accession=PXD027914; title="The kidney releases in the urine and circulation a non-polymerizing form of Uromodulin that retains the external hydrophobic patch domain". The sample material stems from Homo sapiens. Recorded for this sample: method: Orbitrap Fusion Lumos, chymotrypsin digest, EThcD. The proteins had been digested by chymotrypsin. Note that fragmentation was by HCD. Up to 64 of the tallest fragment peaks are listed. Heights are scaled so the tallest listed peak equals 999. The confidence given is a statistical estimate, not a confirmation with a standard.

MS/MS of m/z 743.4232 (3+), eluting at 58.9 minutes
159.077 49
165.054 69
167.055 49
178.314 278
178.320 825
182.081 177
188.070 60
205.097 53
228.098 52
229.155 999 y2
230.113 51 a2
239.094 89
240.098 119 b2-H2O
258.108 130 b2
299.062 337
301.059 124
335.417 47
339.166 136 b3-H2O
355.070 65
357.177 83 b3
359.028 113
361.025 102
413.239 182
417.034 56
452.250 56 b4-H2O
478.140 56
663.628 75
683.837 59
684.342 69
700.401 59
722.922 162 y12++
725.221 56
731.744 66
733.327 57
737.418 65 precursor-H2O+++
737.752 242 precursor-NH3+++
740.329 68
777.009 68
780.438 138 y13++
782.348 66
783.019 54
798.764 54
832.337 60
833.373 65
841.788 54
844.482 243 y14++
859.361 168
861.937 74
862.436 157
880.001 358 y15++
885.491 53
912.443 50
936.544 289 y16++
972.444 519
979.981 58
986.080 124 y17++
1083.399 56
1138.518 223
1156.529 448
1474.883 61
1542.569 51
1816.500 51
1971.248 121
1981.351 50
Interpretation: EQVIAKDLLPSRDRQHLPL (prob. 0.90)
Modifications: none
Calculated monoisotopic mass: 2227.2437 Da
Share of listed intensity explained: 35%
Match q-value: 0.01
From protein: Fibrinogen alpha chain (FGA, P02671)
Protein's organism: Homo sapiens
Observed mass: 2227.248 Da
Residues whose order the peaks leave open: E1-Q2, L8-L17, P18-L19